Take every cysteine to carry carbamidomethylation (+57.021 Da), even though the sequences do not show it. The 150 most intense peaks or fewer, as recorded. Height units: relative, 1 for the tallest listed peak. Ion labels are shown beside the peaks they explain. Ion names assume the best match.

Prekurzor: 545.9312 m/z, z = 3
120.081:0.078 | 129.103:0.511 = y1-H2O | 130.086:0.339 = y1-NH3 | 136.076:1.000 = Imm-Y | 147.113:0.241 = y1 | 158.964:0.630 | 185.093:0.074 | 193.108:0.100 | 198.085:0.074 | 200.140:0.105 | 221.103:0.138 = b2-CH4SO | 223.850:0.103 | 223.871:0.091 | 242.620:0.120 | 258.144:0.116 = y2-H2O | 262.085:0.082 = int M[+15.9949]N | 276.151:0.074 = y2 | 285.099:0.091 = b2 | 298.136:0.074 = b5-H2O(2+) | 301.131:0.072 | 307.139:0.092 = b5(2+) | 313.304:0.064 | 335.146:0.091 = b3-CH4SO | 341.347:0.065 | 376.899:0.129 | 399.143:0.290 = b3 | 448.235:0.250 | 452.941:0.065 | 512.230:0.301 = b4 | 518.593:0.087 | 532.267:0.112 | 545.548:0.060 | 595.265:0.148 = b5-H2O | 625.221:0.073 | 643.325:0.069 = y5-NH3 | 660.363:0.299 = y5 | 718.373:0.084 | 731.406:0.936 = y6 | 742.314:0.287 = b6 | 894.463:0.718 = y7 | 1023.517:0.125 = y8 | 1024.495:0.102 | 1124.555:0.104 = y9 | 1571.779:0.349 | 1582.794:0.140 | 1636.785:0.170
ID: HM[+15.9949]NLTEYADRIEK (0.99)
Mods: oxidation on M2
Molecular formula: C69H110N20O24S
Theoretical neutral mass: 1634.7723 Da
Error: -0.3 ppm
Explained intensity: 66%
Bonds covered: 9 of 12
Precursor neutral mass: 1634.772 Da
Stretches of unproven order: H1-M2, D9-I11

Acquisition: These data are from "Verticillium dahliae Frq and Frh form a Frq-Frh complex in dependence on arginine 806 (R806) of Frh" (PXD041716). Sampled organism(s): Verticillium dahliae JR2. Recorded for this sample: strain: JR2; material: mycelium; medium: simulated xylem medium; time: 2 days; extract: GFP pull-down eluate. Digest: trypsin. Acquired on Q Exactive HF. Charge deconvolution was applied to those fragments whose charge was readable.